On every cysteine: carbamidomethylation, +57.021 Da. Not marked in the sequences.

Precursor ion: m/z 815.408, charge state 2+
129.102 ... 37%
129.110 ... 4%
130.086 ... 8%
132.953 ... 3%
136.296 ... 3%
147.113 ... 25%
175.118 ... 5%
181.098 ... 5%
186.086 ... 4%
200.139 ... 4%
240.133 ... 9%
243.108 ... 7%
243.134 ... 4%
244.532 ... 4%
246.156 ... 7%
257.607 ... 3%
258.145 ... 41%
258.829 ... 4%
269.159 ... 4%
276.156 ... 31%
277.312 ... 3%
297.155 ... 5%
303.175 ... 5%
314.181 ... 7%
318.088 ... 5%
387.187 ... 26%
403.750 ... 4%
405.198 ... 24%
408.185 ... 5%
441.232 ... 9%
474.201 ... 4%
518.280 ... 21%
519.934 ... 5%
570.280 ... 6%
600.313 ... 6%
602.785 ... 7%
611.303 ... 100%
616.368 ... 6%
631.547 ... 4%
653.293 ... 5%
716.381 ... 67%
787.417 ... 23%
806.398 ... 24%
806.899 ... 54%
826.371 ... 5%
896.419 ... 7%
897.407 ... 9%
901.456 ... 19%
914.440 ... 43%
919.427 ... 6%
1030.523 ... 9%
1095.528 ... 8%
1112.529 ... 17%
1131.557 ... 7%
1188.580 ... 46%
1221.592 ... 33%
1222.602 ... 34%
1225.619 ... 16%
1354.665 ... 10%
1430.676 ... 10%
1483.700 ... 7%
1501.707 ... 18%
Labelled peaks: y1 +K = 147.113, y2 +E = 276.156, y3 +E = 405.198, y4 +L = 518.280, y6 +PT = 716.381, y7 +A = 787.417, y8 +N = 901.456, y9 +E = 1030.523, y10 +T = 1131.557, y11 +G = 1188.580, y13 +NQ = 1430.676, y14 +A = 1501.707, b2 +KA = 200.139, b3 +N = 314.181, b6 +QGT = 600.313, b9 +ENA = 914.440, b11 +PT = 1112.529, b12 +L = 1225.619, b13 +E = 1354.665, b14 +E = 1483.700, y1-H2O = 129.102, y1-NH3 = 130.086, y2-H2O = 258.145, y3-H2O = 387.187, b3-NH3 = 297.155, b8-NH3 = 826.371, b9-H2O = 896.419, b9-NH3 = 897.407, parent-H2O++ = 806.398, parent-NH3++ = 806.899, int AN = 186.086, int NQ = 243.108, int LE = 243.134, int PTLE = 441.232, int PTLEE = 570.280
ID: KANQGTENAPTLEEK
How sure: 99%
Lower-ranked matches: none in contention
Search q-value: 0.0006; Protein match: Plasminogen-binding protein PgbA (pgbA, Q9ZLW8); Position in protein: 273-287; Taxon: Helicobacter pylori; Precursor neutral mass: 1628.801 Da

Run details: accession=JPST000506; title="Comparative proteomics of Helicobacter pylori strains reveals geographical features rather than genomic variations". Recorded for this sample: organism: Helicobacter pylori. The digestion used trypsin.